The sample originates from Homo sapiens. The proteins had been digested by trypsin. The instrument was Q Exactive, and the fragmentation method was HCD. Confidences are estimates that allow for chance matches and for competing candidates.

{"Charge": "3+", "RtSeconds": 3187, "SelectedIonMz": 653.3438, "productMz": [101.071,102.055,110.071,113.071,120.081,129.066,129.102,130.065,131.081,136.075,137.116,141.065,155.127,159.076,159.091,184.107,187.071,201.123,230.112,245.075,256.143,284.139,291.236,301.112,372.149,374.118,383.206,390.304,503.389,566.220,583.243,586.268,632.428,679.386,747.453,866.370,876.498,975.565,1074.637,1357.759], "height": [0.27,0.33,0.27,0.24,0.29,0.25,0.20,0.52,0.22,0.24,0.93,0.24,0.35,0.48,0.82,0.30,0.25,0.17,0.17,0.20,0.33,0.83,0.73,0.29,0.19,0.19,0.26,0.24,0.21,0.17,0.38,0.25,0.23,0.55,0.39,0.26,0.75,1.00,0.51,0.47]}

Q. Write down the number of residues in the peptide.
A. 18 residues in total.

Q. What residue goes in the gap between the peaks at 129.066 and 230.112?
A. Peak-to-peak difference 101.046; matches threonine (T), residue mass 101.048.

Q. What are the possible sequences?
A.
  AGTGENAPWVVEDELVK(+8)K(+8) 99%

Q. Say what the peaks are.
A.
  975.57 y8
  137.12 y1-H2O
  284.14 internal-PW
  159.09 immonium W
  876.50 y7
  291.24 y2
  679.39 y11++
  1074.64 y9
  159.08 internal-GT
  1357.76 y11
  747.45 y6
  583.24 b7-H2O
  155.13 y1
  256.14 internal-PW-CO
  102.06 immonium E
  301.11 internal-GEN
  101.07 a2
  866.37 b9-H2O
  383.21 internal-PWV
  129.07 b2
  187.07 internal-GE
  390.30 y3
  141.07 internal-GT-H2O
  632.43 y5
  131.08 internal-GT-CO
  503.39 y4
  245.08 internal-ED
  374.12 internal-EDE
  372.15 internal-GENA
  230.11 b3